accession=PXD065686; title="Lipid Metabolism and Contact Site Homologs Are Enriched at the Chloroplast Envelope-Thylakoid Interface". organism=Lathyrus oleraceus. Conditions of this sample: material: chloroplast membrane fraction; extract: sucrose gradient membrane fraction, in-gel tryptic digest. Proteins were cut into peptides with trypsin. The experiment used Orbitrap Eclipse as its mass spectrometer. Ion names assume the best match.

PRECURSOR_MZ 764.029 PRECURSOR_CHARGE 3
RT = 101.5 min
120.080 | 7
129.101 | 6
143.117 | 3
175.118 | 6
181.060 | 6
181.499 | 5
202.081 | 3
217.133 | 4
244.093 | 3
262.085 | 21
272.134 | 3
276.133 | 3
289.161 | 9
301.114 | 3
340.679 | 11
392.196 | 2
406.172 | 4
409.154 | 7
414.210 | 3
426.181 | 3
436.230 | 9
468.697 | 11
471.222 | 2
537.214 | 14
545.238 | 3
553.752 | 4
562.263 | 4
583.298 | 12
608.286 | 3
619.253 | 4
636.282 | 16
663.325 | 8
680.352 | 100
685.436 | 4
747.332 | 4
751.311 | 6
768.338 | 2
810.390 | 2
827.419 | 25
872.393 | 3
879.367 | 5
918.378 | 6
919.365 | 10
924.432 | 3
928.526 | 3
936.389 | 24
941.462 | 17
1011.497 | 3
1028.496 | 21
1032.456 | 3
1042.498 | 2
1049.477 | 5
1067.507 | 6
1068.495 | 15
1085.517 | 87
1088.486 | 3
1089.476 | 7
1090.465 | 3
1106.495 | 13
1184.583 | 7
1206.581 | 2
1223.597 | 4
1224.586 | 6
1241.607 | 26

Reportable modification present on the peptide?
Yes. Modification list: oxidation on M2.

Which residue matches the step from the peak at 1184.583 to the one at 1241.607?
For a gap of 57.024, the match is glycine (G), with residue mass 57.021.

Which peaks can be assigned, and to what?
mz,ion
120.080,F immonium
175.118,y1
202.081,int. SN
244.093,int. DQ
262.085,b2
272.134,y2-NH3
276.133,int. FQ
289.161,y2
301.114,int. DQG
340.679,y5++
392.196,int. FPF
406.172,int. GSNF
409.154,b3
414.210,y6++
436.230,y3
471.222,int. QVDQ
537.214,b4
583.298,y4
608.286,a5
619.253,b5-NH3
636.282,b5
663.325,y5-NH3
680.352,y5
751.311,b6
810.390,y6-NH3
827.419,y6
872.393,b8-CH4SO
879.367,b7
918.378,b8-H2O
919.365,b8-NH3
924.432,y7-NH3
936.389,b8
941.462,y7
1028.496,y8
1042.498,b10-CH4SO
1049.477,b9
1067.507,y9-H2O
1068.495,y9-NH3
1085.517,y9
1088.486,b10-H2O
1089.476,b10-NH3
1106.495,b10
1184.583,y10
1223.597,y11-H2O
1224.586,y11-NH3
1241.607,y11

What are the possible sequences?
NM[Oxidation]FQVDQGLGVGSNFPFFNR
Est. probability: 0.99